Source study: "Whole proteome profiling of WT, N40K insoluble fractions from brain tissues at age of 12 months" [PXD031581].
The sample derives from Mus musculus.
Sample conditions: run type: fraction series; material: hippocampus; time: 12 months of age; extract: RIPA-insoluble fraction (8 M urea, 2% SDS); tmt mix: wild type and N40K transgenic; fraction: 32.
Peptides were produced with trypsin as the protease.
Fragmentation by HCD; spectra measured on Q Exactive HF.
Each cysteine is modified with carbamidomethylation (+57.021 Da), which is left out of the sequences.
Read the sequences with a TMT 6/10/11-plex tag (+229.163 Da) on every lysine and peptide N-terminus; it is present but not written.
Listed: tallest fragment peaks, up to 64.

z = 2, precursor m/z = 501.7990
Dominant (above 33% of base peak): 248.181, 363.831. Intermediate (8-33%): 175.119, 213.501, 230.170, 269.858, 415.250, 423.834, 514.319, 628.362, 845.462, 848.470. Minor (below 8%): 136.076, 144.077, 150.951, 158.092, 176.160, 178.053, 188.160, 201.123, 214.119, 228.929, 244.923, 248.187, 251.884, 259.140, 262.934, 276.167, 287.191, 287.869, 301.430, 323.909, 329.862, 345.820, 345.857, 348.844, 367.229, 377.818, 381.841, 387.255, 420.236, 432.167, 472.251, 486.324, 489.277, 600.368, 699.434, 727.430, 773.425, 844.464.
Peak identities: 175.119: y1 +R; 276.167: y2 +T; 489.277: y4 +NV; 287.191: b1 +G; 415.250: b2 +Q; 514.319: b3 +V; 628.362: b4 +N; 727.430: b5 +V; 158.092: y1-NH3; 259.140: y2-NH3; 472.251: y4-NH3; 387.255: a2; 486.324: a3; 600.368: a4; 699.434: a5; 230.170: cleaved tag
First choice: GQVNVTR - 99%
Elemental formula: C39[13C]4H76N13[15N]O13; Precursor error: +1.4 ppm; Bond coverage: 6 of 6; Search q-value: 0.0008; Protein match: cGMP-dependent protein kinase 1 (Prkg1, P0C605); Taxon: Mus musculus; Neutral mass: 1001.583 Da